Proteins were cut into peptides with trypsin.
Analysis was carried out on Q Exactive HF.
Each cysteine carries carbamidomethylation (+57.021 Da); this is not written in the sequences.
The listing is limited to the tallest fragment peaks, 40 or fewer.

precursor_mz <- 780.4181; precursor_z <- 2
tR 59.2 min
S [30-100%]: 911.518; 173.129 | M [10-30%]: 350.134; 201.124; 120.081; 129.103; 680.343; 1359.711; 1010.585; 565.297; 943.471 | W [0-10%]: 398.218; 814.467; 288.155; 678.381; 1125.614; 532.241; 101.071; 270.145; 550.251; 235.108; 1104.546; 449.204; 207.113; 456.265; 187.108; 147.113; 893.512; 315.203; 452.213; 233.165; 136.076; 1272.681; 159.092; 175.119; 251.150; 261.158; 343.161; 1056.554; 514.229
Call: TVSFDVPPQEILSK (high)
Modifications: none; Error: -1.7 ppm; Explained intensity: 82%; Bonds covered: 7 of 13; Residues the ladder does not order: T1-V2, P8-S13
What each peak is: 101.071 (immonium Q); 120.081 (immonium F); 129.103 (y1-H2O); 147.113 (y1); 173.129 (a2); 187.108 (internal VS); 201.124 (b2); 207.113 (internal SF-CO); 235.108 (internal SF); 270.145 (b3-H2O); 288.155 (b3); 350.134 (internal SFD); 449.204 (internal VSFD); 452.213 (internal PPQE); 456.265 (y8^2); 532.241 (b5-H2O); 550.251 (b5); 565.297 (internal PPQEI); 678.381 (internal PPQEIL); 814.467 (y7); 893.512 (y8-H2O); 911.518 (y8); 1010.585 (y9); 1125.614 (y10); 1272.681 (y11); 1359.711 (y12)